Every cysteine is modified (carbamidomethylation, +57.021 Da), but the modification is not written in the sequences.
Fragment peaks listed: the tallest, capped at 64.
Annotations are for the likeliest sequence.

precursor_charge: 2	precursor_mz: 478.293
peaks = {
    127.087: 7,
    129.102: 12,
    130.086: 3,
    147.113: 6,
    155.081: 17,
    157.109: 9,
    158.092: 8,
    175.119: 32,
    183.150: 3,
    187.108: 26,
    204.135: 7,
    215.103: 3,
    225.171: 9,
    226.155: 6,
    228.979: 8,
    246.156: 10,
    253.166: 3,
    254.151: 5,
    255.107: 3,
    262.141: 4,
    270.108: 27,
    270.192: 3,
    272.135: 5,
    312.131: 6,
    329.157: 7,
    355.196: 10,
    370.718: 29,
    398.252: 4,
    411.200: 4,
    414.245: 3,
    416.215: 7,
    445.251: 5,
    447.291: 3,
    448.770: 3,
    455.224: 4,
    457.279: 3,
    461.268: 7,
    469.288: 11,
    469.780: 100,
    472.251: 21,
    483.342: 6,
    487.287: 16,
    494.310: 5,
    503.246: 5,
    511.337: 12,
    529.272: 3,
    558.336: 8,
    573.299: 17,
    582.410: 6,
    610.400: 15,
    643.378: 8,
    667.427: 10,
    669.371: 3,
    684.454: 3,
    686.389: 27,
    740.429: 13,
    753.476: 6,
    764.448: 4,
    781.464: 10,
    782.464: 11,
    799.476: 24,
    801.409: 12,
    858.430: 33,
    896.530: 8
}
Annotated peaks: 175.119 y1 +R; 445.251 y4 +VGN; 558.336 y5 +I; 686.389 y6 +Q; 799.476 y7 +I; 270.192 b2 +RI; 398.252 b3 +Q; 511.337 b4 +I; 610.400 b5 +V; 667.427 b6 +G; 781.464 b7 +N; 157.109 y1-H2O; 158.092 y1-NH3; 272.135 y2-NH3; 329.157 y3-NH3; 669.371 y6-NH3; 782.464 y7-NH3; 253.166 b2-NH3; 494.310 b4-NH3; 764.448 b7-NH3; 483.342 a4; 582.410 a5; 753.476 a7; 469.288 parent-H2O 2+; 469.780 parent-NH3 2+
Call: RIQIVGNR
Estimated probability: 0.99
Modifications: none
Elemental formula: C40H74N16O11
Matched intensity: 47%
Bonds covered: 7 of 7
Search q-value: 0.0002
Precursor neutral mass: 954.571 Da

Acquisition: Experimental condition: organism: Metallosphaera javensis and Candidatus Micrarchaeota ARM-1; material: whole cells; treatment: co-culture with symbiont ARM-1. For digestion, trypsin was used. These are HCD spectra acquired on Orbitrap Exploris 480.